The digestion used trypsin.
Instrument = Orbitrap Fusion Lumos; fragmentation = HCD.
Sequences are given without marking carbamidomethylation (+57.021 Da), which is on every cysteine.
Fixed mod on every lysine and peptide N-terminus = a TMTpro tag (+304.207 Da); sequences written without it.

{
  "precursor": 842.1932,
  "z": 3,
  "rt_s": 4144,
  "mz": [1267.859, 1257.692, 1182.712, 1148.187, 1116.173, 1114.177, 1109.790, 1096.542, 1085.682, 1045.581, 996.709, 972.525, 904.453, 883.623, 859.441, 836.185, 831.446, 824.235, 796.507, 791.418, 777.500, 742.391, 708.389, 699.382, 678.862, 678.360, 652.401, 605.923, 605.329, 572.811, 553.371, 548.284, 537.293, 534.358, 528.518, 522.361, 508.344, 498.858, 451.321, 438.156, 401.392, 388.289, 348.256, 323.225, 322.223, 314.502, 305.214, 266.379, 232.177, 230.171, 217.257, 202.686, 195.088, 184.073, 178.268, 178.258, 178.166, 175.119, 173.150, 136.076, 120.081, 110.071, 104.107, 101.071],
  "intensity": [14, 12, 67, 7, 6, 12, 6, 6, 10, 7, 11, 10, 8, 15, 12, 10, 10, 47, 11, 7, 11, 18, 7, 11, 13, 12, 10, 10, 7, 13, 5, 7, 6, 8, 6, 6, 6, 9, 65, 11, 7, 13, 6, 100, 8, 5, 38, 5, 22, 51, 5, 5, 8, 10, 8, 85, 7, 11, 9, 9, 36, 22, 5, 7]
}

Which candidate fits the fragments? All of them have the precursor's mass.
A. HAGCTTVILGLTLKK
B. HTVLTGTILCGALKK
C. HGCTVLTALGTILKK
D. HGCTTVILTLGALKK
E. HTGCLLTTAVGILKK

The answer is C. Matching b and y ions: 8 for A, 4 for B, 13 for C, 5 for D and 6 for E.

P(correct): 0.90
Marked peaks: imm. H (110.071); tag ion (305.214); y1 (451.321); y3 2+ (498.858); b7 2+ (537.293); b8 2+ (572.811); y5 2+ (605.923); b11-H2O 2+ (699.382); b11 2+ (708.389); a5 (831.446); prec-H2O 3+ (836.185); b5 (859.441); y2 (883.623); b6 (972.525); y3 (996.709); y4 (1109.790); b9 (1257.692); y6 (1267.859)